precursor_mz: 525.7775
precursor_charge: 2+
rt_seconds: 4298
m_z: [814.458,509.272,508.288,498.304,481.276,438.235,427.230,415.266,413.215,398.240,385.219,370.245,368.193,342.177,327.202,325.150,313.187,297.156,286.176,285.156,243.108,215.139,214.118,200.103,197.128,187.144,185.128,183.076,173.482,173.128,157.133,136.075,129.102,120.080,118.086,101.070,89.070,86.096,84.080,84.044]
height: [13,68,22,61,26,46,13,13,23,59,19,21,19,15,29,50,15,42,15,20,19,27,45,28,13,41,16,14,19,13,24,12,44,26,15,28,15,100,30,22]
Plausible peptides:
- TLAYLENQV, probability 0.90
Modifications: none
Elemental formula: C47H75N11O16
Calculated monoisotopic mass: 1049.5393 Da
Mass error: +1.1 ppm
Cleavages seen: 3 of 8
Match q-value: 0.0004
Source protein: Protein HIRA (HIRA, P54198)
Location: 915-923
Species: Homo sapiens
Observed mass: 1049.540 Da
Assignments: 84.044 [imm E-H2O], 86.096 [imm L/I], 101.070 [imm Q], 118.086 [y1], 136.075 [imm Y], 187.144 [a2], 197.128 [b2-H2O], 215.139 [b2], 286.176 [b3], 342.177 [y3-H2O]

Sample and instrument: The sample was sourced from Homo sapiens. The sample: run type: fraction series; strain: SK-N-MC expressing HLA-A*02:01; material: cells; health: Ewing sarcoma; treatment: interferon gamma; dose: 100 IU/mL; time: 24 h; extract: HLA class I peptides (bb7.2 immunoprecipitation); fraction: 10. The peptides under study were measured in the absence of a protease digestion step. Instrument and fragmentation method: Orbitrap Fusion, HCD.